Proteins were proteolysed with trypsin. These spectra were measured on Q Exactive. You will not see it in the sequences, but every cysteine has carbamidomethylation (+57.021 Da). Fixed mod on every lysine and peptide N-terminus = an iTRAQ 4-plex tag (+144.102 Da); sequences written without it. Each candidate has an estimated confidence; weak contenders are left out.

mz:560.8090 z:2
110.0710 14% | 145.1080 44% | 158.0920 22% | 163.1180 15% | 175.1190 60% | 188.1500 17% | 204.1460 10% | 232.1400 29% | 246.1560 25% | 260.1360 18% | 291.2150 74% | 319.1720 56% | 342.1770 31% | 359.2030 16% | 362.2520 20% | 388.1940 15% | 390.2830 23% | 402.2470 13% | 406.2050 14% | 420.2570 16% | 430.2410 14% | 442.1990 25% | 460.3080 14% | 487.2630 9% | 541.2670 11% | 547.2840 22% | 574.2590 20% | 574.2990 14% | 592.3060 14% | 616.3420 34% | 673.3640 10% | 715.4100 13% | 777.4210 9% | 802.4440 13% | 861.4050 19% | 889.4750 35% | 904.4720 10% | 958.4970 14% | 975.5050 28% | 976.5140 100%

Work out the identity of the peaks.
175.12 = y1 +R; 359.20 = y3 +PS; 430.24 = y4 +A; 616.34 = y6 +SV; 715.41 = y7 +V; 802.44 = y8 +S; 889.48 = y9 +S; 232.14 = b1 +S; 319.17 = b2 +S; 406.21 = b3 +S; 592.31 = b5 +VS; 158.09 = y1-NH3; 342.18 = y3-NH3; 388.19 = b3-H2O; 487.26 = b4-H2O; 574.30 = b5-H2O; 673.36 = b6-H2O; 204.15 = a1; 145.11 = whole tag

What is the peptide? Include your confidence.
SSSVSVAPSR (prob. 99%)